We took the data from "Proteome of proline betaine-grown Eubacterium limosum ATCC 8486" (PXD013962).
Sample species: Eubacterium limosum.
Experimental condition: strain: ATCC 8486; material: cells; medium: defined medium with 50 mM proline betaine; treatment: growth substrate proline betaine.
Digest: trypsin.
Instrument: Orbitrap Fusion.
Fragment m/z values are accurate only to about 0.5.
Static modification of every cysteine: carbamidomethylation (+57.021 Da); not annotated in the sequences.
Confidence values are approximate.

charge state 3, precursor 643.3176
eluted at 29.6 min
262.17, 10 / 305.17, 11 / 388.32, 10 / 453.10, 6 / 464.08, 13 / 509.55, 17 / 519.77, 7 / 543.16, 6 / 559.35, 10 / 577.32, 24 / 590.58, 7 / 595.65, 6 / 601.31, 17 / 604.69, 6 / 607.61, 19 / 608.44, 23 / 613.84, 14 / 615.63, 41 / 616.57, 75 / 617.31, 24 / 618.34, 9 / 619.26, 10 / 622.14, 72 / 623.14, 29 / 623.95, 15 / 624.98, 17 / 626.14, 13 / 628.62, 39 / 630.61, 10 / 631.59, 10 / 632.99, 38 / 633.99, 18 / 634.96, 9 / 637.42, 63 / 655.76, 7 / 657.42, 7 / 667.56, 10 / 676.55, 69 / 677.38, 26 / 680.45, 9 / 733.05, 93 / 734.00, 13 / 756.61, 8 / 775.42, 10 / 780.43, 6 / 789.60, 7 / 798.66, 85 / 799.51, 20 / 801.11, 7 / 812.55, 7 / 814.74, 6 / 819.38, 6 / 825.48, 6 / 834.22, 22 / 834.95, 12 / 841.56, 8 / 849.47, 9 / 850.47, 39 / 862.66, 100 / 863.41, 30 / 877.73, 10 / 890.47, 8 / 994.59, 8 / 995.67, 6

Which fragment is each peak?
y6	615.63
y7 +C	775.42
y7++	388.32
y8 +D	890.47
y11++ +FKV	632.99
y12++ +S	676.55
y13++ +I	733.05
y14++ +M	798.66
y15++ +A	834.22
y16++ +G	862.66
b3 +GFG	262.17
b5 +AM	464.08
b10++	519.77
b12++ +DC	657.42
y14-H2O++	789.60
a4	305.17
y10++ or b6-H2O	559.35
b6 or b11++	577.32
parent-H2O+++	637.42

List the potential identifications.
- GFGAMISFKVDCPQTAAK (very high, 99%)

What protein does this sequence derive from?
Cystathionine gamma-synthase (B2M23_08265, A0AAC9QTQ4), residues 292 to 309.